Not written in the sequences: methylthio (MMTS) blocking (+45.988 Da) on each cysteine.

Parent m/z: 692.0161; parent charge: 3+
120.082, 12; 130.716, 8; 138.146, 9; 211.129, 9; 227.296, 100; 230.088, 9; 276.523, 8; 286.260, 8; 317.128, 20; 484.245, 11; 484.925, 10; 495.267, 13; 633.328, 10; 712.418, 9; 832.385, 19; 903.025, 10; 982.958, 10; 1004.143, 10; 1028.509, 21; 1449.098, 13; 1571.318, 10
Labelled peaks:
ion	m/z
Imm-F	120.08
b3	317.13
y4	484.25
y8	832.39
y10	1028.51
Peptide call: MANIIFLDQPVGSGFSYSK, probability 0.60
Precursor neutral mass: 2073.026 Da

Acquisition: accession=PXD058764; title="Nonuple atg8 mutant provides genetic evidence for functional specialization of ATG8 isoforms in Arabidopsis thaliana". The biological source of the sample is Arabidopsis thaliana. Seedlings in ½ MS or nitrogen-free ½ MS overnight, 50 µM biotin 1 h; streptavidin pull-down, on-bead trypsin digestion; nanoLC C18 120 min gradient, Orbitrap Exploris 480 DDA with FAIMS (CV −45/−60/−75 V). Proteins were proteolysed with trypsin. These are HCD spectra acquired on Orbitrap Exploris 480.